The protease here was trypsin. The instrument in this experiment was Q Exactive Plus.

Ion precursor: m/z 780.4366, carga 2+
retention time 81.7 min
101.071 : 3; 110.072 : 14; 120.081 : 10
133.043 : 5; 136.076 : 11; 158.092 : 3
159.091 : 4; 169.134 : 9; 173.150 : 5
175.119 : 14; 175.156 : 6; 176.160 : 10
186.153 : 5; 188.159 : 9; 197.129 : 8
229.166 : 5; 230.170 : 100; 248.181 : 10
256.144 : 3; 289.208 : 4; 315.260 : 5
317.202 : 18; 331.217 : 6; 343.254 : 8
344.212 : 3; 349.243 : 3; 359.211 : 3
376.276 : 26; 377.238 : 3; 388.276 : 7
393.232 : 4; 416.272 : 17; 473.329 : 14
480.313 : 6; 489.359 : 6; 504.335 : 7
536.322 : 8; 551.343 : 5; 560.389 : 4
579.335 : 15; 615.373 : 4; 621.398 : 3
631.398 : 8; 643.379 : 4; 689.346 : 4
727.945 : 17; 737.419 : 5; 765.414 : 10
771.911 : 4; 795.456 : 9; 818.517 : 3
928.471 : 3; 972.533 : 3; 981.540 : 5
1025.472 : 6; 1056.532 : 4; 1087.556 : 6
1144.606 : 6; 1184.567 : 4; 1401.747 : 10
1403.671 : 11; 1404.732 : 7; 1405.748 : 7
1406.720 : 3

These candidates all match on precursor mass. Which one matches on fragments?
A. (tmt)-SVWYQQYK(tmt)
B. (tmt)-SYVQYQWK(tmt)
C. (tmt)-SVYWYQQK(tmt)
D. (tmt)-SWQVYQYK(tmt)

Answer: C
The matched b and y ions number 6 for A, 4 for B, 11 for C and 2 for D.

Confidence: confident
Annotation:
ion	m/z
immonium Q	101.071
immonium Y	136.076
immonium W	159.091
tag ion	230.170
a(1)	289.208
b(1)	317.202
y(1)	376.276
a(2)	388.276
b(2)	416.272
y(2)	504.335
a(3)	551.343
b(3)	579.335
y(3)-17	615.373
a(4)	737.419
b(4)	765.414
y(4)	795.456
b(5)	928.471
y(5)	981.540
b(6)	1056.532
y(6)	1144.606